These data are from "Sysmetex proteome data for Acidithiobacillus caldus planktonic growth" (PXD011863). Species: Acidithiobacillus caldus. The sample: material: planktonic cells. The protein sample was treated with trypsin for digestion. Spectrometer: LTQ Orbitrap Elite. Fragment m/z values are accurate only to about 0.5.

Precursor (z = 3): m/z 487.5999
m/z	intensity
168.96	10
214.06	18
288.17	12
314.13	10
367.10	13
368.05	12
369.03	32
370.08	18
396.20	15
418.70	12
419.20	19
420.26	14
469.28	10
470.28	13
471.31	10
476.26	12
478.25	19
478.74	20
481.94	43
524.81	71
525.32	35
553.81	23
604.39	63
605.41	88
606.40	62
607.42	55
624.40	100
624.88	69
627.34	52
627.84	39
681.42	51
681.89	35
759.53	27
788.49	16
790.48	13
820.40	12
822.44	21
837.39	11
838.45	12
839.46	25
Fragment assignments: 524.81 -> y9 2+ | 624.40 -> y11 2+ | 681.42 -> y12 2+ | 214.06 -> b2 | 470.28 -> b5 | 396.20 -> b4-NH3 | 481.94 -> prec-H2O 3+
Candidate: VNAQGIIEDARFK (confidence 90%)
Calculated monoisotopic mass: 1459.7783 Da
Precursor error: -0.3 ppm
From protein: Iron-sulfur cluster assembly scaffold protein IscU (BAE27_13595, A0A1E7YX71)
Protein positions: 47-59
Protein's organism: Acidithiobacillus caldus
Precursor neutral mass: 1459.778 Da
Order taken from the database: A3-Q4, I6-K13